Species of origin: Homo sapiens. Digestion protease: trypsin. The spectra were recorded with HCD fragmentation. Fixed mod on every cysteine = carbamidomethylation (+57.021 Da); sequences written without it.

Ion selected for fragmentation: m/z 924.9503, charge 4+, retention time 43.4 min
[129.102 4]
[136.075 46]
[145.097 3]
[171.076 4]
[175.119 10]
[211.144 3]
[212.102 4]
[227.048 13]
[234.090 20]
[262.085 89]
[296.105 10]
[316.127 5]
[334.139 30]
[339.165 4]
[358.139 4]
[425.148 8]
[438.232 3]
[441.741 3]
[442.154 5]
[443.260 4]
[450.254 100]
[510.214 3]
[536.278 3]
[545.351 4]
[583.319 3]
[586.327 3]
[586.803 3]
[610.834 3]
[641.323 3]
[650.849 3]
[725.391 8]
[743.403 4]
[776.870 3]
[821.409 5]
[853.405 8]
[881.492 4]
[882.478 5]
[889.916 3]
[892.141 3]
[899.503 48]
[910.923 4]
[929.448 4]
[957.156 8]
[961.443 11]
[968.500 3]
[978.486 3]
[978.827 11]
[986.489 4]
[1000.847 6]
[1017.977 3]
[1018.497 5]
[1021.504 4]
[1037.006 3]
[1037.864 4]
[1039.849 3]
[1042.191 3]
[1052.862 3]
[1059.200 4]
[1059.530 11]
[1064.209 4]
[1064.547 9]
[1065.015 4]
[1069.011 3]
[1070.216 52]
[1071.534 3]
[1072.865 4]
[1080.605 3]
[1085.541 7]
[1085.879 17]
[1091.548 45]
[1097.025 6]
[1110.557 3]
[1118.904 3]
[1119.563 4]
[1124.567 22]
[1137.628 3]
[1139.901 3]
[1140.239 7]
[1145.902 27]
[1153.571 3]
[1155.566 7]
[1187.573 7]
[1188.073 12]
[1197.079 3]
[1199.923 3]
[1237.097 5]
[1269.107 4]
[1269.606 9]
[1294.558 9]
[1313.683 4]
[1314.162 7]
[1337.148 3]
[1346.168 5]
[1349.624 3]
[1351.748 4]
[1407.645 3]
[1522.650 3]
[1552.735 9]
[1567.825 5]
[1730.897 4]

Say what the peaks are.
- y1, 175.119
- y4, 545.351
- y7, 899.503
- y7 2+, 450.254
- y9 2+, 536.278
- y10 2+, 586.803
- y11 2+, 650.849
- y14 2+, 853.405
- y15 2+, 910.923
- y16 2+, 961.443
- y17 2+, 1017.977
- y19 2+, 1097.025
- y20 2+, 1153.571
- y21 2+, 1197.079
- y26 3+, 978.486
- y27 3+, 1021.504
- y28 3+, 1059.200
- y29 3+, 1091.548
- y30 3+, 1145.902
- b2, 262.085
- b3, 425.148
- y7-H2O, 881.492
- y7-NH3, 882.478
- y7-NH3 2+, 441.741
- y10-NH3, 1155.566
- y14-CH4SO 2+, 821.409
- y16-CH4SO 2+, 929.448
- y21-H2O 2+, 1188.073
- y24-NH3 2+, 1337.148
- a2, 234.090
- internal PL, 211.144
- internal PLESR, 583.319
- internal PQETLR, 725.391
- imm(Y), 136.075
- y26 3+ iso1, 978.827
- y28 3+ iso1, 1059.530

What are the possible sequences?
TCYPLESRPSLSLGTITDEEM(ox)KTGDPQETLRR
How sure: confident

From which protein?
Nuclear mitotic apparatus protein 1 (NUMA1, Q14980), residues 1936 to 1967.